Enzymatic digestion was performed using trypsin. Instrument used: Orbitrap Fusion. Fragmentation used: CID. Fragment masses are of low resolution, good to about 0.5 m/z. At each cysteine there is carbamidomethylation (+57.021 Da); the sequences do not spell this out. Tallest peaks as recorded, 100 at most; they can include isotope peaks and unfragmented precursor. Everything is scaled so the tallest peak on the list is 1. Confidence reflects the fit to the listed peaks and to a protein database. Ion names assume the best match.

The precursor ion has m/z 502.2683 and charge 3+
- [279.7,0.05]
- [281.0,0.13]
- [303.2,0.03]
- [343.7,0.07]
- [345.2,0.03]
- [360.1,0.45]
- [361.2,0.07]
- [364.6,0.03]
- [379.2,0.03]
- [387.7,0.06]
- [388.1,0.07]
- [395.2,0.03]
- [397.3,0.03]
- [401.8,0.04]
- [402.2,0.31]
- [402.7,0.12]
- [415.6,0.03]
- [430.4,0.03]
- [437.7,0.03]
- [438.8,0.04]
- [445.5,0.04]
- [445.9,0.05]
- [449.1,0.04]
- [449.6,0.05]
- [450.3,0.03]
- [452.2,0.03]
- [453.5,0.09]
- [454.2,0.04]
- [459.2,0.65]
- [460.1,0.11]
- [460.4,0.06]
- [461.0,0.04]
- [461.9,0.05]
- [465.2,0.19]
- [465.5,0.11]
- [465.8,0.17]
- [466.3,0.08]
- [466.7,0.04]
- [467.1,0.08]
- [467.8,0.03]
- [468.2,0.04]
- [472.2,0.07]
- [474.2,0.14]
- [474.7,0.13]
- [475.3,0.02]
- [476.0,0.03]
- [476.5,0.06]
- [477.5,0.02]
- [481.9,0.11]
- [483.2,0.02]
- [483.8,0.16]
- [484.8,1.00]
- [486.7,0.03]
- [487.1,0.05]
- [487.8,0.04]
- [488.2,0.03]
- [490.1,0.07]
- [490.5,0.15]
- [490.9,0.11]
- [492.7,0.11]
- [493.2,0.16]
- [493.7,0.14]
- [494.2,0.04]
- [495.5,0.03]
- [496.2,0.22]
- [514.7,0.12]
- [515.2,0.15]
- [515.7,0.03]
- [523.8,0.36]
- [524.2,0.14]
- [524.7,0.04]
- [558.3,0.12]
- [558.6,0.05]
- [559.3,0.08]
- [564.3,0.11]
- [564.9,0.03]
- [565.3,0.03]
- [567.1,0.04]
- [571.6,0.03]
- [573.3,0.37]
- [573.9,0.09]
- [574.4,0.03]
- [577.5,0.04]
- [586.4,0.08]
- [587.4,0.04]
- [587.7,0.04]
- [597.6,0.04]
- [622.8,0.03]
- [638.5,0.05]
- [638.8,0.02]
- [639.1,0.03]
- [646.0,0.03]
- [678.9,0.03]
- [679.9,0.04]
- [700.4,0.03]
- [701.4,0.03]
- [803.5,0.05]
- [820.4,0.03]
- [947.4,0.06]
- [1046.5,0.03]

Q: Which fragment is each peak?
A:
- y3, 360.1
- y4, 459.2
- y5, 558.3
- b9, 947.4
- b9++, 474.2
- b11++, 573.3
- b9-H2O++, 465.2
- b11-H2O++, 564.3
- y10++ or b10++, 523.8
- p-H2O+++, 496.2
- y3 M+1, 361.2
- y4 M+1, 460.1

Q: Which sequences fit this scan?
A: DNTKFVNGAVVGQR, 0.99

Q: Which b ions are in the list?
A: b9 and b11.

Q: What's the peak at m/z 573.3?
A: m/z 573.3 is due to b11++, that is, the first 11 residues (DNTKFVNGAVV), charge 2+.

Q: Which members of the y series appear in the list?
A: y3, y4 and y5.